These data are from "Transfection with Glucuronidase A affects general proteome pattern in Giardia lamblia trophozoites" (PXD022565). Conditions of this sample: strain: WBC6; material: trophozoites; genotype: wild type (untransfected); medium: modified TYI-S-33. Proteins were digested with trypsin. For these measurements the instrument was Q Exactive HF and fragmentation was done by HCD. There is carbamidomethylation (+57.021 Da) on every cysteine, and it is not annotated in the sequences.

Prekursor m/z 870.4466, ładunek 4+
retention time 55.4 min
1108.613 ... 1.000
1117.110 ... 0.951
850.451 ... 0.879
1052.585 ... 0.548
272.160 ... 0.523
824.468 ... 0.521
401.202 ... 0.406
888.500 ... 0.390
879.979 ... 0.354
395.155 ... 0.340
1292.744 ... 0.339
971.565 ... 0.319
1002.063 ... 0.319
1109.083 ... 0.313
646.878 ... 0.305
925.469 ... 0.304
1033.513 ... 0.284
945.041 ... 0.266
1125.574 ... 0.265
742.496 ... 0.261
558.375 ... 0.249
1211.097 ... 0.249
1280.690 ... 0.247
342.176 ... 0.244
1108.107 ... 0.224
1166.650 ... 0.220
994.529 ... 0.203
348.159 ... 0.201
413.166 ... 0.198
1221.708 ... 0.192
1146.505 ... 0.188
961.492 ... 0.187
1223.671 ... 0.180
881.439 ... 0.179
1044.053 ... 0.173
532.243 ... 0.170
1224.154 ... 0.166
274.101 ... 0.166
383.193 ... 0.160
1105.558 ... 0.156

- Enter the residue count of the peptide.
  Number of residues: 32.

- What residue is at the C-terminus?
  It is lysine (K).

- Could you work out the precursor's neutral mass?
  That works out to 3477.757 Da: (m/z − 1.00728) × 4.

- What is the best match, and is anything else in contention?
  SLAEMGDTLDNVETNLQNQIAIHNDAIAALRK
Conf.: high
Lower-ranked matches: n/a

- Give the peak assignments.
  272.160 (b3), 274.101 (int. GDT), 383.193 (b4-H2O), 401.202 (b4), 532.243 (b5), 558.375 (y5), 646.878 (y12++), 742.496 (y7), 824.468 (y15++), 879.979 (y16-NH3++), 888.500 (y16++), 945.041 (y17++), 971.565 (y9), 1002.063 (y18++), 1052.585 (y19++), 1108.107 (y20-H2O++), 1108.613 (y10), 1117.110 (y20++), 1166.650 (y21++), 1221.708 (y11), 1223.671 (y22++), 1292.744 (y12)

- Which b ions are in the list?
  b3, b4 and b5.

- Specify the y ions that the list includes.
  y5, y7, y9, y10, y11, y12, y15, y16, y17, y18, y19, y20, y21 and y22.

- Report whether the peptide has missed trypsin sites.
  1; cleavage was missed after R31.

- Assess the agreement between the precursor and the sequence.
  The calculated m/z is 870.4453, so the error is +1.5 ppm.